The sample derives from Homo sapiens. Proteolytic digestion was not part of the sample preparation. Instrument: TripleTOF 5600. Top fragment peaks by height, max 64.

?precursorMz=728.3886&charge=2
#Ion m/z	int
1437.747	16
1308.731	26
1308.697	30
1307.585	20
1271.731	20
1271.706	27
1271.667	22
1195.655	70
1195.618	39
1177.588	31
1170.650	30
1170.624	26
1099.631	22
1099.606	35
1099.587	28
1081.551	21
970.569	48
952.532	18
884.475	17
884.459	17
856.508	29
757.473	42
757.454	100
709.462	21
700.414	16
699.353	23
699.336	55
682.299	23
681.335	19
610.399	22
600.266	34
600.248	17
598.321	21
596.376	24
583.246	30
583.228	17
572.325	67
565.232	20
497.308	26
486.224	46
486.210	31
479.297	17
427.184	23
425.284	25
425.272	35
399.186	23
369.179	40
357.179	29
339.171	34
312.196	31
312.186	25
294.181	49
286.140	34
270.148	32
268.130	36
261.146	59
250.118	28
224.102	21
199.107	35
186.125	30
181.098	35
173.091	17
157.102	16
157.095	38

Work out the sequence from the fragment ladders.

For the precursor at m/z 728.3886 in charge state 2+, the neutral mass is 1454.763 Da.

y ions: C-terminus first, starting mass water plus a proton (19.018):
y2 261.146: +242.128 = a gap that fits E + L/I, or K + N (order open)
y(n) 572.325: +311.179 = unidentified residues
y(n) 700.414: +128.089 = K
y(n) 757.454: +57.040 = G
y(n) 856.508: +99.054 = V
y(n) 970.569: +114.061 = N
y(n) 1099.606: +129.037 = E
y(n) 1170.624: +71.018 = A
y(n) 1271.667: +101.043 = T
Interval from the last y ion to the full peptide (MH+): 184.10 = a gap that fits A + L/I, or P + S (order open)

b series | from N-terminus | start H+ (1.007):
b(n) 286.140: +285.133 = a gap that fits E + R, or V + W (order open)
b(n) 357.179: +71.039 = A
b(n) 486.224: +129.045 = E
b(n) 600.266: +114.042 = N
b(n) 699.336: +99.070 = V
b(n) 884.459: +185.123 = a gap that fits G + K (order open)
b(n) 1308.731: +424.272 = unidentified residues
Final b -> MH+ less water: 129.03 = E

Between the cleavages of b 1308.731 and y 261.146, by the precursor mass: 113.10 = L/I

These singly charged ions give only part of the sequence: [184.10 Da]TAENVGK[311.179 Da]LE. Any L could be I.

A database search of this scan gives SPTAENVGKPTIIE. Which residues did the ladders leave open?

184.10: SP, 184.085 by calculation
311.179: PTI, 311.185 by calculation
Whole peptide: calculated 1454.762 Da, measured 1454.763.

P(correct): 99%
Fragment ions:
| m/z | ion |
|---|---|
| 157.095 | a2 |
| 181.098 | internal PT-H2O |
| 186.125 | internal GK |
| 199.107 | internal PT |
| 261.146 | y2 |
| 268.130 | b3-H2O |
| 270.148 | internal PTA |
| 286.140 | b3 |
| 294.181 | internal PTI-H2O |
| 312.196 | internal PTI |
| 339.171 | b4-H2O |
| 357.179 | b4 |
| 486.224 | b5 |
| 572.325 | y5 |
| 583.228 | b6-NH3 |
| 598.321 | b12++ |
| 600.266 | b6 |
| 681.335 | b7-H2O |
| 682.299 | b7-NH3 |
| 699.336 | b7 |
| 700.414 | y6 |
| 757.454 | y7 |
| 856.508 | y8 |
| 884.459 | b9 |
| 952.532 | y9-H2O |
| 970.569 | y9 |
| 1099.606 | y10 |
| 1170.624 | y11 |
| 1195.618 | b12 |
| 1271.667 | y12 |
| 1308.731 | b13 |